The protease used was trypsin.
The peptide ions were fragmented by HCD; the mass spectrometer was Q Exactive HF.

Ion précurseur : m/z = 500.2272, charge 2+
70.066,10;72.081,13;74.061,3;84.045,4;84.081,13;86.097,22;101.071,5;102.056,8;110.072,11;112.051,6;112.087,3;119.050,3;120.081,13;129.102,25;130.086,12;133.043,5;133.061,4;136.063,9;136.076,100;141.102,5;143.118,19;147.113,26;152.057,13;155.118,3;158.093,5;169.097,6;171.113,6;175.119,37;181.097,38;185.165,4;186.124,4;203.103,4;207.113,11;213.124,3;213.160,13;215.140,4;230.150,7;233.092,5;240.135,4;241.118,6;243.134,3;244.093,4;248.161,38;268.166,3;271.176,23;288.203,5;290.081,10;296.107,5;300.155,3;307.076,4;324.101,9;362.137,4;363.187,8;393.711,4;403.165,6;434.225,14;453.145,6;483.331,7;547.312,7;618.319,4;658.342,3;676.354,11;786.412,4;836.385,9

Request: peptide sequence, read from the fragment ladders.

Precursor m/z = 500.2272, charge = 2+, neutral mass = 998.440 Da.

Start at 19.018 (water plus a proton) and follow the y series from the C-terminus:
y1 147.113: +128.095 = K
y2 248.161: +101.048 = T
y3 363.187: +115.026 = D
y4 434.225: +71.038 = A
y5 547.312: +113.087 = L/I
y6 676.354: +129.042 = E
y7 836.385: +160.031 = C(+57.02)
The whole peptide (MH+) lies 163.06 above the last y ion, matching Y

From the N-terminus, the b series, with one proton (1.007) as its origin:
b2 324.101: +323.094 = a gap, perhaps C(+57.02) + Y
b3 453.145: +129.044 = E

The match is the peptide YC(cam)EIADTK. Its calculated mass is 998.438 Da. The masses do not tell L from I, so that choice is not read from the ladders.

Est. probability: 99%
Peak labels: 74.061: imm T, 84.045: imm E-H2O, 84.081: imm K-NH3, 86.097: imm L/I, 102.056: imm E, 129.102: y1-H2O, 130.086: y1-NH3, 133.043: imm C(cam), 136.076: imm Y, 147.113: y1, 215.140: internal EI-CO, 230.150: y2-H2O, 243.134: internal EI, 248.161: y2, 290.081: internal C(cam)E, 296.107: a2, 300.155: internal IAD, 324.101: b2, 363.187: y3, 403.165: internal C(cam)EI, 434.225: y4, 453.145: b3, 547.312: y5, 658.342: y6-H2O, 676.354: y6, 836.385: y7